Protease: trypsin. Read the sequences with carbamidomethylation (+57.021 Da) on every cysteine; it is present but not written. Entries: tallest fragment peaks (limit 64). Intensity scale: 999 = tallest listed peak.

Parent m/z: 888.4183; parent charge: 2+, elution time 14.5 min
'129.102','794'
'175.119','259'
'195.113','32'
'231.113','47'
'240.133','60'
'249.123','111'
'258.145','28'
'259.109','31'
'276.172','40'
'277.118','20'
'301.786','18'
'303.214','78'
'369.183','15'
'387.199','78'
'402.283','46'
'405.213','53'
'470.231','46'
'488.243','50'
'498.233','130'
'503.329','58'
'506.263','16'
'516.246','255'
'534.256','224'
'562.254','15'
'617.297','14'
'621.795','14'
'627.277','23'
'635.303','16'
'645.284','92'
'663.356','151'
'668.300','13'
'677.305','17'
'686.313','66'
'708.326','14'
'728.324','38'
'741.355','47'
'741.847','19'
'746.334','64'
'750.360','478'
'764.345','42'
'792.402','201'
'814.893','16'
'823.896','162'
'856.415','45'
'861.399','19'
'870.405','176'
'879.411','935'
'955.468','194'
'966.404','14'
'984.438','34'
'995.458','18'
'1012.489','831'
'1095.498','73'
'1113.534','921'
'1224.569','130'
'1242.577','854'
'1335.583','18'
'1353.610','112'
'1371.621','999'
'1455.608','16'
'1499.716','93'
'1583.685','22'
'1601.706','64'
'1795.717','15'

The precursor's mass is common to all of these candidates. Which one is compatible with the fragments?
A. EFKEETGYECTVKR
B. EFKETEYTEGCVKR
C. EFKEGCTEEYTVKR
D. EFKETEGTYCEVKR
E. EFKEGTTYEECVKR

A: EFKEETGYECTVKR. Looking at matched b and y ions, we get 22 for A, 17 for B, 15 for C, 18 for D and 14 for E.

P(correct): 99%
Matched peaks: 175.12 y1+, 303.21 y2+, 402.28 y3+, 503.33 y4+, 663.36 y5+, 792.40 y6+, 955.47 y7+, 1012.49 y8+, 1113.53 y9+, 1242.58 y10+, 621.80 y10++, 1371.62 y11+, 686.31 y11++, 1499.72 y12+, 750.36 y12++, 823.90 y13++, 277.12 b2+, 405.21 b3+, 534.26 b4+, 764.35 b6+, 984.44 b8+, 1601.71 b13+, 995.46 y8-NH3+, 498.23 y8-NH3++, 1224.57 y10-H2O+, 1353.61 y11-H2O+, 677.31 y11-H2O++, 741.36 y12-H2O++, 741.85 y12-NH3++, 814.89 y13-H2O++, 259.11 b2-H2O+, 387.20 b3-H2O+, 516.25 b4-H2O+, 645.28 b5-H2O+, 746.33 b6-H2O+, 1455.61 b12-H2O+, 249.12 a2+, 506.26 a4+, 879.41 p-H2O++, 240.13 internal-KE-H2O, 258.15 internal-KE, 276.17 internal-FK